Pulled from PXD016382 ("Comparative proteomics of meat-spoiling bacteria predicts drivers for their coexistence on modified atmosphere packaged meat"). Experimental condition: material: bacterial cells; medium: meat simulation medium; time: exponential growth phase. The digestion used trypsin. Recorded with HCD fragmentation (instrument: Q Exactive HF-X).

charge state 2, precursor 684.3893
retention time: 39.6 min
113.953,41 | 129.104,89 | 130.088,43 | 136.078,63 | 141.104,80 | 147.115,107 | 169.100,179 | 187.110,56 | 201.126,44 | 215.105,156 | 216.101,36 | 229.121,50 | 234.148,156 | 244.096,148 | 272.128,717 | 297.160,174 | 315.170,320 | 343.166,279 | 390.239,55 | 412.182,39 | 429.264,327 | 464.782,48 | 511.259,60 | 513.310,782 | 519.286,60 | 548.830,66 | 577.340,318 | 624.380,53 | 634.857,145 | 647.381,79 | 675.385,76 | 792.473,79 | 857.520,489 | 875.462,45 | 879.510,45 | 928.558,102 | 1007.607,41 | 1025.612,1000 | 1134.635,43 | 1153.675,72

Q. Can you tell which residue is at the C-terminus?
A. Lysine (K).

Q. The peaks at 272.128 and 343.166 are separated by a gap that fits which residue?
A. The residue mass of alanine (A) is 71.037, which matches the gap of 71.038.

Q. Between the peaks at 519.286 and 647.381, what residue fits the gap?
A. Gap: 128.095 | Match: lysine (K) | Residue mass: 128.095

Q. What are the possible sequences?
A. VDGAPAPIKEGVSK (99%)

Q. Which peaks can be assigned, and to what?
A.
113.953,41 [?] | 129.104,89 [y1-H2O] | 130.088,43 [y1-NH3] | 136.078,63 [?] | 141.104,80 [internal AP-CO] | 147.115,107 [y1] | 169.100,179 [internal AP] | 187.110,56 [a2] | 201.126,44 [?] | 215.105,156 [b2] | 216.101,36 [?] | 229.121,50 [?] | 234.148,156 [y2] | 244.096,148 [internal DGA] | 272.128,717 [b3] | 297.160,174 [internal GAPA] | 315.170,320 [a4] | 343.166,279 [b4] | 390.239,55 [y4] | 412.182,39 [?] | 429.264,327 [y8++] | 464.782,48 [y9++] | 511.259,60 [b6] | 513.310,782 [y10++] | 519.286,60 [y5] | 548.830,66 [y11++] | 577.340,318 [y12++] | 624.380,53 [internal PIKEGV] | 634.857,145 [y13++] | 647.381,79 [y6] | 675.385,76 [parent-H2O++] | 792.473,79 [?] | 857.520,489 [y8] | 875.462,45 [?] | 879.510,45 [?] | 928.558,102 [y9] | 1007.607,41 [y10-H2O] | 1025.612,1000 [y10] | 1134.635,43 [b12] | 1153.675,72 [y12]